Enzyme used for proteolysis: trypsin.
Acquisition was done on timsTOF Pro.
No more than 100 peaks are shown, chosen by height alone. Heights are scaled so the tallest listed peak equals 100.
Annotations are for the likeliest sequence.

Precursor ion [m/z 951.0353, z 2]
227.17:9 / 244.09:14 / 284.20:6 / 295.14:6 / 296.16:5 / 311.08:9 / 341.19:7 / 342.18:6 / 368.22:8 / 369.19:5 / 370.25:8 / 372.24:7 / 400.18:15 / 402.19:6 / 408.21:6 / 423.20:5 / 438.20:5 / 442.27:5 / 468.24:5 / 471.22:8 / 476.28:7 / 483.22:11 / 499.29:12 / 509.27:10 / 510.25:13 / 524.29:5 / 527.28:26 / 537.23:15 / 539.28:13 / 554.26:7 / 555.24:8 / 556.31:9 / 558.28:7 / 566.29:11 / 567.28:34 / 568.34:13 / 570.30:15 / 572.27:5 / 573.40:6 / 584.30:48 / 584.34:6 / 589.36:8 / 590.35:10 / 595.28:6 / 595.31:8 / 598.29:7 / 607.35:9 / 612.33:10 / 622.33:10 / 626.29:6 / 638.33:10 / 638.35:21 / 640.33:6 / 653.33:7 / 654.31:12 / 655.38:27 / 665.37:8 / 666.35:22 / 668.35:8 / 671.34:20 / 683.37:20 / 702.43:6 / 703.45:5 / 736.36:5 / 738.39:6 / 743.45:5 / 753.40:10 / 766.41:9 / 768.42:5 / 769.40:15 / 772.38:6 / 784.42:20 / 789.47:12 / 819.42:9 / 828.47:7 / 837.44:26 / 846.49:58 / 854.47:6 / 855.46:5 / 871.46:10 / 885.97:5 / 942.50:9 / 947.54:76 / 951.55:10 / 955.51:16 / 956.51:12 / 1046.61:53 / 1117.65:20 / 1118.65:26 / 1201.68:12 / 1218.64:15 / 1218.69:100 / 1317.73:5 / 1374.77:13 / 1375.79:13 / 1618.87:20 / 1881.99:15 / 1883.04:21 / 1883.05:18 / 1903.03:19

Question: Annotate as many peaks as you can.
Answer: 244.09 [int(NE)] | 284.20 [b3] | 400.18 [int(VNEG)] | 476.28 [y4] | 499.29 [a5] | 509.27 [b5-18] | 510.25 [b5-17] | 527.28 [b5] | 556.31 [a6] | 566.29 [b6-18] | 567.28 [b6-17] | 584.30 [b6] | 655.38 [a7] | 665.37 [b7-18] | 666.35 [b7-17] | 683.37 [b7] | 702.43 [y6] | 766.41 [b8-18] | 784.42 [b8] | 789.47 [y7] | 837.44 [b9-18] | 846.49 [y8] | 855.46 [b9] | 885.97 [y18-17(2+)] | 947.54 [y9] | 1046.61 [y10] | 1117.65 [y11] | 1118.65 [y11 13C] | 1218.69 [y12] | 1374.77 [y14]

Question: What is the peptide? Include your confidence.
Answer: LAVNEGVTAVTGSILESLK, probability 99%

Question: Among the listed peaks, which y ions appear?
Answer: y4, y6, y7, y8, y9, y10, y11, y12 and y14.

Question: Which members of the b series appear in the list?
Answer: b3, b5, b6, b7, b8 and b9.

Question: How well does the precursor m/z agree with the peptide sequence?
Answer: Compared with the calculated m/z (951.0331), the error amounts to +2.3 ppm.

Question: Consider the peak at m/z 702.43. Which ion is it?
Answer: The annotation at m/z 702.43 is y6, which stands for the last 6 residues (ILESLK), charge 1+.